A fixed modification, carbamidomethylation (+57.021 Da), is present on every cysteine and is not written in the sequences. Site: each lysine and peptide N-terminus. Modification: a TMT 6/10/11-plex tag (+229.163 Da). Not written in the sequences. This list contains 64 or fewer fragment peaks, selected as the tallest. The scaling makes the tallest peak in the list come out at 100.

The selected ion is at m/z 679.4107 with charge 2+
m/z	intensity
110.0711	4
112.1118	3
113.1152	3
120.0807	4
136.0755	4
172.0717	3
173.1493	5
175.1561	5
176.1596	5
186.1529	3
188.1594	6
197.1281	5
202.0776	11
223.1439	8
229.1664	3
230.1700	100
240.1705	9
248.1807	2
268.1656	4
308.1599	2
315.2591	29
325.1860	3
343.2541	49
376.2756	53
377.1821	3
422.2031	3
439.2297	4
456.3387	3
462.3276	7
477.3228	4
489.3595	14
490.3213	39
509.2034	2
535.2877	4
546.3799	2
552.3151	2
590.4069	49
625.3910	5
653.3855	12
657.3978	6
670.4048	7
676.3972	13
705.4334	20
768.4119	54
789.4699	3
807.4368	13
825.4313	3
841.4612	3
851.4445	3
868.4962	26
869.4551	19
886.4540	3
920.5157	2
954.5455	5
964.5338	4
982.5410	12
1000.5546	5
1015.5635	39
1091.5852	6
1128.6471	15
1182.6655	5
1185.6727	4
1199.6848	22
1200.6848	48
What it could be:
* LFYDTIK (99%)
Mods: only the fixed ones
Chemical formula: C60[13C]8H106N10[15N]2O16
Bonds covered: 6 of 6
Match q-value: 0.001
Measured neutral mass: 1356.807 Da
Ion assignments:
y1 +K 376.2756
y2 +I 489.3595
y3 +T 590.4069
y4 +D 705.4334
y5 +Y 868.4962
y6 +F 1015.5635
b1 +L 343.2541
b2 +F 490.3213
b3 +Y 653.3855
b4 +D 768.4119
b5 +T 869.4551
b6 +I 982.5410
b5-H2O 851.4445
b6-H2O 964.5338
a1 315.2591
a2 462.3276
a3 625.3910
a5 841.4612
a6 954.5455
parent-H2O^2+ 670.4048
F immonium 120.0807
Y immonium 136.0755
cleaved tag 230.1700

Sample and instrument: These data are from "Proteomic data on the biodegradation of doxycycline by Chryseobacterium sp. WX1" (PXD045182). The biological material was derived from Chryseobacterium sp. P567. Cleavage enzyme: trypsin. The mass spectrometer used was Orbitrap Exploris 480, with HCD as the fragmentation method.